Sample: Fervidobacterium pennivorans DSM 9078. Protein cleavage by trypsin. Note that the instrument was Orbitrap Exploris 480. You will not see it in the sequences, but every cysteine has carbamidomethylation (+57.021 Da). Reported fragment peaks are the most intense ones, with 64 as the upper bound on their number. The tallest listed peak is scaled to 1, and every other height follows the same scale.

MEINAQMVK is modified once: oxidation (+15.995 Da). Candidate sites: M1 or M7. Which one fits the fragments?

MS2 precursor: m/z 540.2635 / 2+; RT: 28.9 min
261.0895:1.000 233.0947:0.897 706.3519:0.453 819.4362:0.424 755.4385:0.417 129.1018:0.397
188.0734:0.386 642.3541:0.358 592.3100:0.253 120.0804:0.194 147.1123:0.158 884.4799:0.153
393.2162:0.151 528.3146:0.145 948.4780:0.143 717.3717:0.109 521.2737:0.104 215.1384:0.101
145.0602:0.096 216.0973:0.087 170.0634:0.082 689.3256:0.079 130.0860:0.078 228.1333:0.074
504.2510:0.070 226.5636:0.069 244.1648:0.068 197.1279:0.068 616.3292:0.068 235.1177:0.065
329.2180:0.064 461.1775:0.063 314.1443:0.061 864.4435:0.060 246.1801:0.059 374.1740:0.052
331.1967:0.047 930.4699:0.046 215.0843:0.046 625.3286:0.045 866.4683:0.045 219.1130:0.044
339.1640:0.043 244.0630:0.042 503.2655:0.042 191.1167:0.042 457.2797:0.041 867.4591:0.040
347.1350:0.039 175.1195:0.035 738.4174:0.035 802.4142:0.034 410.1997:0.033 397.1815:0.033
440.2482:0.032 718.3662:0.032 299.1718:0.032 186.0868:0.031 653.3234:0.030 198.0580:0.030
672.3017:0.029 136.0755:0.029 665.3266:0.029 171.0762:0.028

The modification is located at M7, i.e. MEINAQM[+15.9949]VK. The ion evidence from b2+ at 261.0895, y6+ at 706.3519 and y7+ at 819.4362 matches a modified M7 and not a modification on M1.

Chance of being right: 0.99
Peaks accounted for: y1+ 147.1123 | y2+ 246.1801 | y3+ 393.2162 | y4+ 521.2737 | y5+ 592.3100 | y6+ 706.3519 | y7+ 819.4362 | y8+ 948.4780 | b2+ 261.0895 | b3+ 374.1740 | y1-H2O+ 129.1018 | y1-NH3+ 130.0860 | y3-CH4SO+ 329.2180 | y4-H2O+ 503.2655 | y4-NH3+ 504.2510 | y5-CH4SO+ 528.3146 | y6-CH4SO+ 642.3541 | y6-NH3+ 689.3256 | y7-CH4SO+ 755.4385 | y7-NH3+ 802.4142 | y8-CH4SO+ 884.4799 | y8-H2O+ 930.4699 | a2+ 233.0947 | NA internal 186.0868 | IN internal 228.1333 | INA internal 299.1718 | NAQ internal 314.1443 | AQM[+15.9949] internal 347.1350 | NAQM[+15.9949] internal 461.1775